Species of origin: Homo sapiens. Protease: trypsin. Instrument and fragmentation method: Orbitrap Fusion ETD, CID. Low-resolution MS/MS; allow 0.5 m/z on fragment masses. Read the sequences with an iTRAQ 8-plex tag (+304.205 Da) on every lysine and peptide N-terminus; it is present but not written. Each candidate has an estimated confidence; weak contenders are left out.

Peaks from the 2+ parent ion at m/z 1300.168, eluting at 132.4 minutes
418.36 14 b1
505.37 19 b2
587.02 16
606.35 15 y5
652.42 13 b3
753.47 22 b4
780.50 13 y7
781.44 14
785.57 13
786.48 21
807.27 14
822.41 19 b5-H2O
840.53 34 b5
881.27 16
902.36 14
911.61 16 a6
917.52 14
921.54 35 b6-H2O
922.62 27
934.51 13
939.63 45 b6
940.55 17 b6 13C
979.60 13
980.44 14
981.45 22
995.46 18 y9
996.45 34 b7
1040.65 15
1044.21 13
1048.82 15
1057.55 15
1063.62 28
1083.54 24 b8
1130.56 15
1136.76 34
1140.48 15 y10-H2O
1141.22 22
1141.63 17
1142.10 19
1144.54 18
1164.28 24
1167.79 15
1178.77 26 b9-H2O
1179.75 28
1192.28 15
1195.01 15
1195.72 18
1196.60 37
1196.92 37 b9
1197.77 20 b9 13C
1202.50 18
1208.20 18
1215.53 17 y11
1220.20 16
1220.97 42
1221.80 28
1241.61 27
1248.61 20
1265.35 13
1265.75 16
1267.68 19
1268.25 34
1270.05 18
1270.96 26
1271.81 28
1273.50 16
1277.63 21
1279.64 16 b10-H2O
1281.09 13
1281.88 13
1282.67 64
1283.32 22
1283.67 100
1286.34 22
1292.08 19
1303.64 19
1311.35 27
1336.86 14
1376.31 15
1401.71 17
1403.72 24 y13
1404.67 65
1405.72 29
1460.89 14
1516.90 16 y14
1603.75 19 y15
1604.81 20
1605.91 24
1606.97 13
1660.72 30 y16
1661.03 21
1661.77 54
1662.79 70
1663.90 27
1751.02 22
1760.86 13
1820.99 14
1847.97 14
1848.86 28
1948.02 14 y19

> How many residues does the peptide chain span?
Residues: 22.

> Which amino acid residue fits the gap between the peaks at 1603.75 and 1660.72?
The observed gap, 56.97, agrees with the residue mass of glycine (G), 57.02.

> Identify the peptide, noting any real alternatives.
LSFTSVGSITSGYSQSSQVFGR, 99%

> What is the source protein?
Neurofilament light polypeptide (NEFL, P07196), residues 400 to 421.

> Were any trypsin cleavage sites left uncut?
Zero missed sites.

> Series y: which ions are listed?
y5, y7, y9, y11, y13, y14, y15, y16 and y19.